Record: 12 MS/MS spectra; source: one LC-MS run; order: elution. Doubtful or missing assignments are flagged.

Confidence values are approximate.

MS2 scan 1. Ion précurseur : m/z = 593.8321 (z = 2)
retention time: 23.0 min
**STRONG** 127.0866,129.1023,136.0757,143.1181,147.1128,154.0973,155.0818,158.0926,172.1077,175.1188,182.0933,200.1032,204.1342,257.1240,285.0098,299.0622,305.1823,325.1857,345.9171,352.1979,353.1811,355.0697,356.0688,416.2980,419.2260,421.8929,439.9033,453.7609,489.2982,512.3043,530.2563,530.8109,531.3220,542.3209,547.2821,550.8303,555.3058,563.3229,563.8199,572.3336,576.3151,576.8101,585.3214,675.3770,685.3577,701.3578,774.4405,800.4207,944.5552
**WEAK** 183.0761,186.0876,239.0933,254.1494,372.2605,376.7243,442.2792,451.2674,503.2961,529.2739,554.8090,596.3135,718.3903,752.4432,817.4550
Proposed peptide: QAGLVK(+43.01)QNTGK
ID confidence: fairly high
Mods: carbamylation on K6 | Theoretical neutral mass: 1185.6466 Da | Matched intensity: 25%
Ion assignments:
| m/z | ion |
|---|---|
| 147.11 | y1 |
| 204.13 | y2 |
| 305.18 | y3 |
| 419.23 | y4 |
| 547.28 | y5 |
| 718.39 | y6 |
| 817.46 | y7 |
| 200.10 | b2 |
| 257.12 | b3 |
| 129.10 | y1-H2O |
| 529.27 | y5-H2O |
| 530.26 | y5-NH3 |
| 701.36 | y6-NH3 |
| 800.42 | y7-NH3 |
| 182.09 | b2-H2O |
| 183.08 | b2-NH3 |
| 352.20 | b4-H2O |
| 353.18 | b4-NH3 |
| 451.27 | b5-H2O |
| 172.11 | a2 |
| 585.32 | prec-NH3++ |

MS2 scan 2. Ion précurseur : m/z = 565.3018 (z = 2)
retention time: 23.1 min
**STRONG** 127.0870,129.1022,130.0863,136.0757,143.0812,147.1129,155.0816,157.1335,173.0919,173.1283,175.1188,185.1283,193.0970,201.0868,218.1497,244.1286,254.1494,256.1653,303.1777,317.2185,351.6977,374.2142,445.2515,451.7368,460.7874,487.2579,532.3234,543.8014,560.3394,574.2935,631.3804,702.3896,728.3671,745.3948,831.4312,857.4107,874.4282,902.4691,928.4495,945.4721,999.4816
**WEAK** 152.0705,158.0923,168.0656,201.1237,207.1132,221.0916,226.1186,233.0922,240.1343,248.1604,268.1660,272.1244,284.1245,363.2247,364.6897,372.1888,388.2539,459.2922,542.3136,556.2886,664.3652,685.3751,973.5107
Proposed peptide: no peptide assigned

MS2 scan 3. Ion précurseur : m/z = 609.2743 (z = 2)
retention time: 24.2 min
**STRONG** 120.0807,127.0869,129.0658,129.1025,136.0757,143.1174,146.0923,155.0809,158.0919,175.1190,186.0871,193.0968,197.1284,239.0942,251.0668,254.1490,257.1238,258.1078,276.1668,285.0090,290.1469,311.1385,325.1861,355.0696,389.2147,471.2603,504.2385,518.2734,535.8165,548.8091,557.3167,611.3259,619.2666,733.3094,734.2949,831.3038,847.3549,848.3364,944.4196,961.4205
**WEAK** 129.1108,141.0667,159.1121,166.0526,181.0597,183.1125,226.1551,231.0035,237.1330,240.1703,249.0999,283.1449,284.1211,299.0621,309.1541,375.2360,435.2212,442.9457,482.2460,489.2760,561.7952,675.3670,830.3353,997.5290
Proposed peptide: AGQLNN(+0.98)DDVDR
ID confidence: medium
Other possibilities: AGQLN(+0.98)NDDVDR, very low
Ion assignments for the leading candidate:
| m/z | ion |
|---|---|
| 175.12 | y1 |
| 290.15 | y2 |
| 389.21 | y3 |
| 504.24 | y4 |
| 619.27 | y5 |
| 734.29 | y6 |
| 848.34 | y7 |
| 961.42 | y8 |
| 129.07 | b2 |
| 257.12 | b3 |
| 158.09 | y1-NH3 |
| 831.30 | y7-NH3 |

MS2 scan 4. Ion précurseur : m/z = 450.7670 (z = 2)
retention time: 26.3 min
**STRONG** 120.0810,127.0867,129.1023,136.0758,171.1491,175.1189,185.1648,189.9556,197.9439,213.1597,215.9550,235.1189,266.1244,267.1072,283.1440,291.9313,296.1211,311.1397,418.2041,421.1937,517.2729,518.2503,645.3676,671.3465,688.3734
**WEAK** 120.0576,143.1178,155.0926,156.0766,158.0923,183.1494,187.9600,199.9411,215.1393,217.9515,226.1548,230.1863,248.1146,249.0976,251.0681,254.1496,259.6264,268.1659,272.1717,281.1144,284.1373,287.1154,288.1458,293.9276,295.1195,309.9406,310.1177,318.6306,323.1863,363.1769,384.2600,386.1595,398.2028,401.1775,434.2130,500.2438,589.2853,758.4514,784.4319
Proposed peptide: VIK(+43.01)VGGER
ID confidence: fairly high
Mods: carbamylation on K3 | Theoretical neutral mass: 899.5189 Da | Matched intensity: 35%
Ion assignments:
| m/z | ion |
|---|---|
| 175.12 | y1 |
| 418.20 | y4 |
| 517.27 | y5 |
| 688.37 | y6 |
| 213.16 | b2 |
| 384.26 | b3 |
| 158.09 | y1-NH3 |
| 401.18 | y4-NH3 |
| 500.24 | y5-NH3 |
| 671.35 | y6-NH3 |
| 784.43 | y7-NH3 |
| 185.16 | a2 |

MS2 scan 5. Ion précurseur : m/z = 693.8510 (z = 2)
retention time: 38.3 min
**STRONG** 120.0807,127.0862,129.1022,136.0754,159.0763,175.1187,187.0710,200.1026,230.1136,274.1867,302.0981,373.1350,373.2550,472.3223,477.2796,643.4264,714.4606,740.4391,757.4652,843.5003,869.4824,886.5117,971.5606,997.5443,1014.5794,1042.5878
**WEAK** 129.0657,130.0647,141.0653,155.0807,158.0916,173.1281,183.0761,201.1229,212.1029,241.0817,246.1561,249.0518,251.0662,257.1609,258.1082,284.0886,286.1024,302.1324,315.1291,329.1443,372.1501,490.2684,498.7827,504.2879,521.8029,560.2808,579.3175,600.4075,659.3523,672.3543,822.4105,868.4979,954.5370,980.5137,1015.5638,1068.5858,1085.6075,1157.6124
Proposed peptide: DADAQENK(+43.01)VVVR
ID confidence: fairly high
Mods: carbamylation on K8 | Theoretical neutral mass: 1385.6899 Da | Matched intensity: 68%
Ion assignments:
| m/z | ion |
|---|---|
| 175.12 | y1 |
| 274.19 | y2 |
| 373.26 | y3 |
| 472.32 | y4 |
| 643.43 | y5 |
| 757.47 | y6 |
| 886.51 | y7 |
| 1014.58 | y8 |
| 1085.61 | y9 |
| 187.07 | b2 |
| 302.10 | b3 |
| 373.14 | b4 |
| 158.09 | y1-NH3 |
| 257.16 | y2-NH3 |
| 740.44 | y6-NH3 |
| 868.50 | y7-H2O |
| 869.48 | y7-NH3 |
| 997.54 | y8-NH3 |
| 498.78 | y8-H2O++ |
| 1068.59 | y9-NH3 |
| 284.09 | b3-H2O |
| 159.08 | a2 |
| 200.10 | int. AQ |
| 230.11 | int. QE-CO |
| 258.11 | int. QE |
| 315.13 | int. DAQ |
| 329.14 | int. AQE |
| 372.15 | int. QEN |

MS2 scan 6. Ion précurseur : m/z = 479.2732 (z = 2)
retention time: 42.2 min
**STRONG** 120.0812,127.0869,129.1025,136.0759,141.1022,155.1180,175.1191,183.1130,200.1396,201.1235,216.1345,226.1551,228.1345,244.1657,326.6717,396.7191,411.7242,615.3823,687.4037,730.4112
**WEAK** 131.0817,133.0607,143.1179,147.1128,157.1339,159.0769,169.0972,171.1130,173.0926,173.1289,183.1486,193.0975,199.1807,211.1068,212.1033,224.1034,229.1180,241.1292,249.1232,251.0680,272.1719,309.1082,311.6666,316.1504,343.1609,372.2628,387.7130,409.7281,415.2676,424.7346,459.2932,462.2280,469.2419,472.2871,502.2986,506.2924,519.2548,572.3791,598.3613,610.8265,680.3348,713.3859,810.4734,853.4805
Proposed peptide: NIDLSK(+43.01)PK
ID confidence: fairly high
Mods: carbamylation on K6 | Theoretical neutral mass: 956.5291 Da | Matched intensity: 40%
Ion assignments:
| m/z | ion |
|---|---|
| 147.11 | y1 |
| 244.17 | y2 |
| 415.27 | y3 |
| 502.30 | y4 |
| 615.38 | y5 |
| 730.41 | y6 |
| 228.13 | b2 |
| 343.16 | b3 |
| 129.10 | y1-H2O |
| 226.16 | y2-H2O |
| 598.36 | y5-NH3 |
| 713.39 | y6-NH3 |
| 211.11 | b2-NH3 |
| 200.14 | a2 |
| 316.15 | int. DLS |

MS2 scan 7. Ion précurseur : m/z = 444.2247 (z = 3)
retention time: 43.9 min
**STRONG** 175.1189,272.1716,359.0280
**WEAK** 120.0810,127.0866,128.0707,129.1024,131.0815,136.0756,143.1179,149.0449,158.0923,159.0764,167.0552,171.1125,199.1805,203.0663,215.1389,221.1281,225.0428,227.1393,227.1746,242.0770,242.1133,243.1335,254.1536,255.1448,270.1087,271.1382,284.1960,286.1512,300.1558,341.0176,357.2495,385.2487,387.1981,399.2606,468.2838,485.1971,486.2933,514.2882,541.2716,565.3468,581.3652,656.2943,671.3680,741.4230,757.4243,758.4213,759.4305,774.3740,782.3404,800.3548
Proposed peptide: TGLLEGSDK(+43.01)DPR
ID confidence: fairly high
Mods: carbamylation on K9 | Theoretical neutral mass: 1329.6525 Da | Matched intensity: 64%
Ion assignments:
| m/z | ion |
|---|---|
| 175.12 | y1 |
| 272.17 | y2 |
| 387.20 | y3 |
| 159.08 | b2 |
| 385.25 | b4 |
| 514.29 | b5 |
| 158.09 | y1-NH3 |
| 255.14 | y2-NH3 |
| 541.27 | y4-NH3 |
| 271.14 | y4-NH3++ |
| 656.29 | y5-NH3 |
| 800.35 | y7-NH3 |
| 131.08 | a2 |
| 357.25 | a4 |
| 486.29 | a5 |
| 143.12 | int. GL-CO |
| 171.11 | int. GL |
| 199.18 | int. LL-CO |
| 203.07 | int. SD |
| 215.14 | int. LE-CO |
| 227.17 | int. LL |
| 243.13 | int. LE |
| 284.20 | int. GLL |
| 300.16 | int. LEG |

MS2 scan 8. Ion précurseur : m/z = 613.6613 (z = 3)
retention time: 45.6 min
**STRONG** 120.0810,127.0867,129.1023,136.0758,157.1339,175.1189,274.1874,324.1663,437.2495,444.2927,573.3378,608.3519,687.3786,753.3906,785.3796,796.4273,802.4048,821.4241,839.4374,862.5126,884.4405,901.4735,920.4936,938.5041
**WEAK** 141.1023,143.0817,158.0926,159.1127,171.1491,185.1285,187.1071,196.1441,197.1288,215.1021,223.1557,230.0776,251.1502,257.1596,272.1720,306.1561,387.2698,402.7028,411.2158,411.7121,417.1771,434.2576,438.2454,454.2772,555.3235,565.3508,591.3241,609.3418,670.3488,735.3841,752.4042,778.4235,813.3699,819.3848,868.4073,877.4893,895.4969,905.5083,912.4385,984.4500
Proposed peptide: VSHLK(+43.01)SGSVVDNEGLVR
ID confidence: fairly high
Mods: carbamylation on K5 | Theoretical neutral mass: 1837.9646 Da | Matched intensity: 66%
Ion assignments:
| m/z | ion |
|---|---|
| 175.12 | y1 |
| 274.19 | y2 |
| 387.27 | y3 |
| 444.29 | y4 |
| 573.34 | y5 |
| 687.38 | y6 |
| 802.40 | y7 |
| 901.47 | y8 |
| 187.11 | b2 |
| 324.17 | b3 |
| 437.25 | b4 |
| 608.35 | b5 |
| 752.40 | b7 |
| 839.44 | b8 |
| 938.50 | b9 |
| 158.09 | y1-NH3 |
| 257.16 | y2-NH3 |
| 555.32 | y5-H2O |
| 670.35 | y6-NH3 |
| 785.38 | y7-NH3 |
| 884.44 | y8-NH3 |
| 306.16 | b3-H2O |
| 591.32 | b5-NH3 |
| 735.38 | b7-NH3 |
| 821.42 | b8-H2O |
| 411.22 | b8-H2O++ |
| 411.71 | b8-NH3++ |
| 920.49 | b9-H2O |
| 159.11 | a2 |
| 215.10 | int. VD |
| 223.16 | int. HL-CO |
| 230.08 | int. DN |
| 251.15 | int. HL |

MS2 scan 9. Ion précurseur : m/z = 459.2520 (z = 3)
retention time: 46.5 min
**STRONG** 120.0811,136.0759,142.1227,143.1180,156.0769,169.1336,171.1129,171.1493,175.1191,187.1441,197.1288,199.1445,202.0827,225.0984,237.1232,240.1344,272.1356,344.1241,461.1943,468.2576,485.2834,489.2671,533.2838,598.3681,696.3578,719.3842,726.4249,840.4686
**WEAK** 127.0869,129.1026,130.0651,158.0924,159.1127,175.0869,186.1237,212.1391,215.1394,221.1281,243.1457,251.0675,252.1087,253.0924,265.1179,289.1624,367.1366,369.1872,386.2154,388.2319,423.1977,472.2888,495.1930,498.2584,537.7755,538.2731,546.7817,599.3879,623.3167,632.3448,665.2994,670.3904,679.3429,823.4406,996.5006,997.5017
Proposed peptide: LGIN(+0.98)HNQLPVNR
ID confidence: high
Mods: deamidation on N4 | Theoretical neutral mass: 1374.7368 Da | Matched intensity: 41%
Ion assignments:
| m/z | ion |
|---|---|
| 175.12 | y1 |
| 289.16 | y2 |
| 388.23 | y3 |
| 485.28 | y4 |
| 243.15 | y4++ |
| 598.37 | y5 |
| 726.42 | y6 |
| 840.47 | y7 |
| 489.27 | y8++ |
| 546.78 | y9++ |
| 171.11 | b2 |
| 158.09 | y1-NH3 |
| 272.14 | y2-NH3 |
| 468.26 | y4-NH3 |
| 823.44 | y7-NH3 |
| 538.27 | y9-NH3++ |
| 623.32 | y11-NH3++ |
| 143.12 | a2 |
| 367.14 | int. N(+0.98)HN |
| 423.20 | int. GIN(+0.98)H |
| 495.19 | int. N(+0.98)HNQ |

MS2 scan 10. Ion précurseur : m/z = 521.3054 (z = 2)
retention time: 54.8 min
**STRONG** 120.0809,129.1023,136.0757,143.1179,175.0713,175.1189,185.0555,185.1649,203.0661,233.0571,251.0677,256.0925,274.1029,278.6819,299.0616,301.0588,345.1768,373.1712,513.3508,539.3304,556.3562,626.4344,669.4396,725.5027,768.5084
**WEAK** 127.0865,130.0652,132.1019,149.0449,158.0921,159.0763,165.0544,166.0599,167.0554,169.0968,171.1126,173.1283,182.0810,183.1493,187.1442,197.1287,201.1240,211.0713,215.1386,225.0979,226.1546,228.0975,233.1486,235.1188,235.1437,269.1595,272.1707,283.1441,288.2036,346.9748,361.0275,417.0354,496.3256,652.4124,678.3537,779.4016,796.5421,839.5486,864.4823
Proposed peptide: DSAVIPK(+43.01)IR
ID confidence: fairly high
Mods: carbamylation on K7 | Theoretical neutral mass: 1040.5978 Da | Matched intensity: 55%
Ion assignments:
| m/z | ion |
|---|---|
| 175.12 | y1 |
| 288.20 | y2 |
| 556.36 | y4 |
| 278.68 | y4++ |
| 669.44 | y5 |
| 768.51 | y6 |
| 839.55 | y7 |
| 203.07 | b2 |
| 274.10 | b3 |
| 373.17 | b4 |
| 158.09 | y1-NH3 |
| 539.33 | y4-NH3 |
| 652.41 | y5-NH3 |
| 185.06 | b2-H2O |
| 256.09 | b3-H2O |
| 175.07 | a2 |
| 345.18 | a4 |
| 143.12 | int. AV-CO |
| 159.08 | int. SA |
| 171.11 | int. AV |
| 269.16 | int. PK(+43.01) |

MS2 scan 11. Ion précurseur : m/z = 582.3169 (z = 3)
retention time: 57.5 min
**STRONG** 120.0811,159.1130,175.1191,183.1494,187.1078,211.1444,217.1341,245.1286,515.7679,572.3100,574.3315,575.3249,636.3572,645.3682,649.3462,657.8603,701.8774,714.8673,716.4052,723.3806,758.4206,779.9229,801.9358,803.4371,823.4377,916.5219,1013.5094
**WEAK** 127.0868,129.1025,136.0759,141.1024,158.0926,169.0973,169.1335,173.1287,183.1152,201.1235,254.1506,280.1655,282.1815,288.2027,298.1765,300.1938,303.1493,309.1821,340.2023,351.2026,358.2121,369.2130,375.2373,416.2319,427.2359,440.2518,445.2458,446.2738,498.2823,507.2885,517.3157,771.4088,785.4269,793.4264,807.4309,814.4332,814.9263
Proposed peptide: VSLMK(+43.01)IPSRDELASR
ID confidence: fairly high
Mods: carbamylation on K5 | Theoretical neutral mass: 1743.9302 Da | Matched intensity: 31%
Ion assignments:
| m/z | ion |
|---|---|
| 175.12 | y1 |
| 446.27 | y4 |
| 515.77 | y9++ |
| 572.31 | y10++ |
| 657.86 | y11++ |
| 723.38 | y12++ |
| 779.92 | y13++ |
| 823.44 | y14++ |
| 187.11 | b2 |
| 300.19 | b3 |
| 358.21 | b6++ |
| 158.09 | y1-NH3 |
| 1013.51 | y9-NH3 |
| 649.35 | y11-NH3++ |
| 714.87 | y12-NH3++ |
| 771.41 | y13-NH3++ |
| 814.43 | y14-H2O++ |
| 814.93 | y14-NH3++ |
| 169.10 | b2-H2O |
| 282.18 | b3-H2O |
| 159.11 | a2 |
| 280.17 | int. IPS-H2O |
| 298.18 | int. IPS |
| 416.23 | int. LMK(+43.01) |

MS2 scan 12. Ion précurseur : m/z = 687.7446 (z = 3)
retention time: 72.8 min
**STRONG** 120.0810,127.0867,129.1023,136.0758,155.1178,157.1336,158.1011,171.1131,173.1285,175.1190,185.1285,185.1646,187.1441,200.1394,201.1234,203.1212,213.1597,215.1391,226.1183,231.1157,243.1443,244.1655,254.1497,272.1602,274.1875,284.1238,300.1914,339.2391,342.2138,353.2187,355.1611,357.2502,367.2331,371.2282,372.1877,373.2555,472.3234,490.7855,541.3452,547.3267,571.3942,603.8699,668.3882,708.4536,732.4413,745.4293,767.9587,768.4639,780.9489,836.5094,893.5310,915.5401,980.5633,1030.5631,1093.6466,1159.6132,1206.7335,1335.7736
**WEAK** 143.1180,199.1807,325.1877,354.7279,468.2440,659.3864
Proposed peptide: not identified

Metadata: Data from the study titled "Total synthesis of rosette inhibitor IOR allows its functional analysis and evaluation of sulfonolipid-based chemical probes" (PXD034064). The proteins were cleaved with trypsin.